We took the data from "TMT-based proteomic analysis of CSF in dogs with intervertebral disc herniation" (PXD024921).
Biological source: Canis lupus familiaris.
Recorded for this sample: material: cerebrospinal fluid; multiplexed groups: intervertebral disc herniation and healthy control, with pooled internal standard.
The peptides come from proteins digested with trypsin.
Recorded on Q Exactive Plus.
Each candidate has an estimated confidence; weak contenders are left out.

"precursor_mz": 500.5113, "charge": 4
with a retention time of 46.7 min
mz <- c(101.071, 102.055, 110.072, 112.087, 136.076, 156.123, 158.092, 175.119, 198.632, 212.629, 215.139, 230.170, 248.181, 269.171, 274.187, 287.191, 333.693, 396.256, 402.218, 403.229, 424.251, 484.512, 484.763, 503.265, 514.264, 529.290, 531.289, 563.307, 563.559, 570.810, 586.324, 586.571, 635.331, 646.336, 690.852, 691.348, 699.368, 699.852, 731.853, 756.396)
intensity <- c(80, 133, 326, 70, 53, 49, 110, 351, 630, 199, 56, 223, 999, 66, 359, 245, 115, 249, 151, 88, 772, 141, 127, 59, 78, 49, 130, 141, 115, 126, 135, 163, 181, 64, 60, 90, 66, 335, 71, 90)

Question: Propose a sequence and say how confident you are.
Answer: (tmt)-GHLEEM(ox)REQIQEVR [very high]

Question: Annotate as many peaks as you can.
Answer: 101.071 -> imm(Q), 102.055 -> imm(E), 110.072 -> imm(H), 112.087 -> imm(R-NH3), 158.092 -> y1-NH3, 175.119 -> y1, 212.629 -> b2 2+, 230.170 -> whole tag, 269.171 -> b3 2+, 274.187 -> y2, 287.191 -> b1, 333.693 -> b4 2+, 396.256 -> a2, 403.229 -> y3, 424.251 -> b2, 484.512 -> precursor-CH4SO 4+, 484.763 -> precursor-CH4SO 4+ 13C, 514.264 -> y4-NH3, 529.290 -> y8 2+, 531.289 -> y4, 699.852 -> y11-CH4SO 2+, 731.853 -> y11 2+

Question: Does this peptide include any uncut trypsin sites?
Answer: Missed sites: 1, after R7.